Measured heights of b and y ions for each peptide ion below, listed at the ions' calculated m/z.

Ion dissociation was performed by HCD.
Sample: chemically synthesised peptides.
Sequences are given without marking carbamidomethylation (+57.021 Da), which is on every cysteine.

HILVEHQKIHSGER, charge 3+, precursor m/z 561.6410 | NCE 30
#1 175.119  0.090 y1
#2 181.095  0.030 y3++
#3 251.150  0.290 b2
#4 293.141  0.030 y5++
#5 304.162  0.030 y2
#6 349.683  0.030 y6++
#7 364.234  0.030 b3
#8 365.206  0.040 b6++
#9 429.235  0.110 b7++
#10 448.215  0.080 y4
#11 463.303  0.020 b4
#12 477.759  0.040 y8++
#13 493.283  0.070 b8++
#14 546.289  0.170 y9++
#15 549.825  0.030 b9++
#16 585.274  0.190 y5
#17 592.345  0.030 b5
#18 610.810  0.080 y10++
#19 660.344  0.160 y11++
#20 698.358  0.180 y6
#21 716.886  1.000 y12++
#22 729.404  0.040 b6
#23 754.902  0.020 b13++
#24 773.428  0.300 y13++
#25 826.453  0.120 y7
#26 954.512  0.050 y8
#27 985.558  0.020 b8
#28 1220.613  0.030 y10

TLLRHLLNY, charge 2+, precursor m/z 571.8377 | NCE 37
#1 182.081  0.150 y1
#2 215.139  0.150 b2
#3 296.124  0.160 y2
#4 311.195  0.200 b5++
#5 328.223  0.010 b3
#6 367.737  0.270 b6++
#7 424.279  0.120 b7++
#8 481.301  0.080 b8++
#9 484.324  0.320 b4
#10 621.383  1.000 b5
#11 659.351  0.010 y5
#12 734.467  0.510 b6
#13 815.452  0.090 y6
#14 847.551  0.210 b7
#15 928.536  0.240 y7
#16 961.594  0.090 b8
#17 1041.620  0.010 y8

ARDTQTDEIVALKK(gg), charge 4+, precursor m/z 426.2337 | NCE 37
#1 222.614  0.050 b4++
#2 228.146  0.250 b2
#3 261.156  0.590 y1
#4 286.643  0.040 b5++
#5 337.167  0.030 b6++
#6 343.172  0.540 b3
#7 389.251  1.000 y2
#8 444.220  0.700 b4
#9 459.202  0.050 b8++
#10 502.335  0.420 y3
#11 572.279  0.580 b5
#12 573.372  0.720 y4
#13 672.440  0.430 y5
#14 673.326  0.040 b6
#15 721.386  0.020 b13++
#16 785.524  0.060 y6
#17 788.353  0.100 b7
#18 917.396  0.070 b8